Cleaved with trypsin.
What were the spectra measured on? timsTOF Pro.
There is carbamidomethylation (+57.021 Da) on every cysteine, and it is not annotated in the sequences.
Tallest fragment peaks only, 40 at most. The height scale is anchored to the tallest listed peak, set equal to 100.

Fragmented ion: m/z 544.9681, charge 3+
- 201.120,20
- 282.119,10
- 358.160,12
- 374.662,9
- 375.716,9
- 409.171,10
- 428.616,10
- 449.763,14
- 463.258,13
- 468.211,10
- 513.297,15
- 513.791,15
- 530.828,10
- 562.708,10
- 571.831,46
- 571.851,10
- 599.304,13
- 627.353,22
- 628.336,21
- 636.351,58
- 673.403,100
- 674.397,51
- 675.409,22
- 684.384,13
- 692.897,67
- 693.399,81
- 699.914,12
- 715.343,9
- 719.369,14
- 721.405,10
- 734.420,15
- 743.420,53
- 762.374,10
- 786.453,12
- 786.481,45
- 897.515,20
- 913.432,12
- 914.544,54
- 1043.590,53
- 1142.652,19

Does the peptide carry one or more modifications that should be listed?
Negative.

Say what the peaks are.
673.403	y5
786.481	y6
914.544	y7
1043.590	y8
1142.652	y9
571.831	y9++
636.351	y10++
692.897	y11++
743.420	y12++
719.369	b6
897.515	y7-NH3
513.297	y8-H2O++
513.791	y8-NH3++
627.353	y10-H2O++
684.384	y11-NH3++
734.420	y12-H2O++
358.160	EVE internal
693.399	y11++ M+1

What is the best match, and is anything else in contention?
1. FTIEVEQIEQIRK (near certain, 99%)

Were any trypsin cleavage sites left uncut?
After R12; 1 in total.

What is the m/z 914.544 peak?
The signal at m/z 914.544 is annotated y7: the last 7 residues (QIEQIRK), charge 1+.

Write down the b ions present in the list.
b6.